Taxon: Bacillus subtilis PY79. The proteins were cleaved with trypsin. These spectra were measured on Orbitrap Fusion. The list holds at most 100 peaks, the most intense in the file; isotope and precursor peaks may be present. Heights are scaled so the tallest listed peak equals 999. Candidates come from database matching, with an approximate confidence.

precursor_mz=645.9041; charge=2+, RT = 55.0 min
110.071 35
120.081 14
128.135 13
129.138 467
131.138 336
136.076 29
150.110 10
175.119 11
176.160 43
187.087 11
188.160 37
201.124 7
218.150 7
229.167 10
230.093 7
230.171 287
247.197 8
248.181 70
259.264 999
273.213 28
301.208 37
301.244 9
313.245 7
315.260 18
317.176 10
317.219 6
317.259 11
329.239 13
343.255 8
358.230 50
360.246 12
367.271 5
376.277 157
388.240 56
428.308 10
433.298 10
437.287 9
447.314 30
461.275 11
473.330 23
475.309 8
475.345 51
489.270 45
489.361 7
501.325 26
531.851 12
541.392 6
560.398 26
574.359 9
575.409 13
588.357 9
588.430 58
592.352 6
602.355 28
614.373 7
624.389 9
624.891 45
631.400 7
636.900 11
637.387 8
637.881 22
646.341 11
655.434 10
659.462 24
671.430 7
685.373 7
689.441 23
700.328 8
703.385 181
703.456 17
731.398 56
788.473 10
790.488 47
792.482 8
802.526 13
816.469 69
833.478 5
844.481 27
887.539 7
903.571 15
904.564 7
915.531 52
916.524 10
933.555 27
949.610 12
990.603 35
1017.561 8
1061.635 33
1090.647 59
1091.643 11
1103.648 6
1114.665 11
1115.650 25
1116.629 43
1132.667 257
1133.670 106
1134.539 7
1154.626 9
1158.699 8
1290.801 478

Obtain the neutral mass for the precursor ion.
With 1.00728 as the proton mass, (m/z − 1.00728) × 2 = 1289.794 Da.

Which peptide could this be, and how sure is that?
(+229.16)-ASISDIVK(+229.16), probability 99%

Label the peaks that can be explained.
reporter ion (128.14), reporter ion (129.14), reporter ion (131.14), tag ion (230.17), a1 (273.21), b1 (301.21), a2 (360.25), y1 (376.28), b2 (388.24), a3 (473.33), y2 (475.35), b3 (501.33), b4 (588.36), y3 (588.43), precursor-H2O++ (636.90), b5-H2O (685.37), b5 (703.39), y4 (703.46), a6 (788.47), y5 (790.49), b6 (816.47), a7 (887.54), y6 (903.57), b7 (915.53), y7 (990.60), precursor (1290.80)